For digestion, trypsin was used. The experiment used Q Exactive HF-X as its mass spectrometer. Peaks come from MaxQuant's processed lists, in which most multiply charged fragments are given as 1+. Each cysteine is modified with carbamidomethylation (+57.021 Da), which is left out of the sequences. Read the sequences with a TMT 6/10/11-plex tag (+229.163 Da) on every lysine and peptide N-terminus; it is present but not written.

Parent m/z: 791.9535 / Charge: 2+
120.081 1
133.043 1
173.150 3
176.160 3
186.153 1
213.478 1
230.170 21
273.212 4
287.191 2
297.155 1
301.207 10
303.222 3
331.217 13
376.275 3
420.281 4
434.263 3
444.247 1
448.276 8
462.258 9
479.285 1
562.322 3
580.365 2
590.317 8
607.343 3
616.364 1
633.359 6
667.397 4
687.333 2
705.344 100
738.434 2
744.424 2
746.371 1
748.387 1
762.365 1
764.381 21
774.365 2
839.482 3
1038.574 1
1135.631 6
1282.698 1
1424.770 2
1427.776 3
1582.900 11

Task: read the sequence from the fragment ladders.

The precursor m/z of 791.9535 at charge 2+ translates to a neutral mass of 1581.892 Da.

Stepping through the y ions from the C-terminus, beginning from water plus a proton (19.018):
y1 376.275: +357.257 = K(+229.16)
y3 580.365: +204.090 = possibly F + G
y4 667.397: +87.032 = S
y5 738.434: +71.037 = A
y6 839.482: +101.048 = T
y8 1038.574: +199.092 = possibly A + Q
y9 1135.631: +97.057 = P
y10 1282.698: +147.067 = F
The last y ion falls 300.20 short of MH+, which corresponds to A with the terminal +229.16

The b series is read from the N-terminus and starts from a proton (1.007):
b1 301.207: +300.200 = A with the terminal +229.16
b2 448.276: +147.069 = F
b4 616.364: +168.088 = possibly A + P
b5 744.424: +128.060 = Q

b 616.364 plus y 1038.574 differs from the neutral mass plus two protons by 71.03 = A

Partial sequence: AFPAQTAS[204.090]K.

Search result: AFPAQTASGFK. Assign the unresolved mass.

GF weighs 204.090, for the gap of 204.090.
Calculated mass 1581.892 Da; observed 1581.892 Da.

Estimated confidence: 0.99
Peak identities:
- 120.081: immonium F
- 230.170: whole tag
- 273.212: a1
- 301.207: b1
- 376.275: y1
- 420.281: a2
- 448.276: b2
- 580.365: y3
- 616.364: b4
- 667.397: y4
- 738.434: y5
- 744.424: b5
- 839.482: y6
- 1038.574: y8
- 1135.631: y9
- 1282.698: y10
- 1582.900: prec